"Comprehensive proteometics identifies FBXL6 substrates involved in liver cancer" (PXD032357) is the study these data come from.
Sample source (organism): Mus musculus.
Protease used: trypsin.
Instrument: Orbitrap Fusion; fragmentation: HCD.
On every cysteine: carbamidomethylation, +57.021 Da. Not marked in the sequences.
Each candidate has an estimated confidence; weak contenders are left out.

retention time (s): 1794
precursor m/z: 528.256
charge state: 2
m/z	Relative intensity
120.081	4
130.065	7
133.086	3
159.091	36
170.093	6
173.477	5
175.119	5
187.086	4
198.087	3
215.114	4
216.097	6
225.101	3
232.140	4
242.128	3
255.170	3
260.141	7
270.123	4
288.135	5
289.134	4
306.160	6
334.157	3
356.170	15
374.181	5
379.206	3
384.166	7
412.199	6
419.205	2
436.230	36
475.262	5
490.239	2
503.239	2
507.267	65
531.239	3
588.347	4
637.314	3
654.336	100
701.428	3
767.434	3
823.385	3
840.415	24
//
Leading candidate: GGTWFAGFGR, firm
Modified residues: none | Theoretical neutral mass: 1054.4985 Da | Explained intensity: 82% | Cleavages seen: 7 of 9 | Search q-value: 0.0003 | Protein match: NADH dehydrogenase [ubiquinone] flavoprotein 1, mitochondrial (Ndufv1, Q91YT0) | Residues: 258-267 | Organism: Mus musculus | Residues the ladder does not order: G1-T3
Fragment assignments:
175.12  y1
232.14  y2
379.21  y3
436.23  y4
507.27  y5
654.34  y6
840.42  y7
216.10  b3
215.11  y2-NH3
419.21  y4-NH3
490.24  y5-NH3
637.31  y6-NH3
823.39  y7-NH3
412.20  y7-NH3^2+
198.09  b3-H2O
384.17  b4-H2O
531.24  b5-H2O
260.14  int(TW-CO)
270.12  int(TW-H2O)
288.14  int(TW)
306.16  int(WF-CO)
334.16  int(WF)
120.08  Imm-F
159.09  Imm-W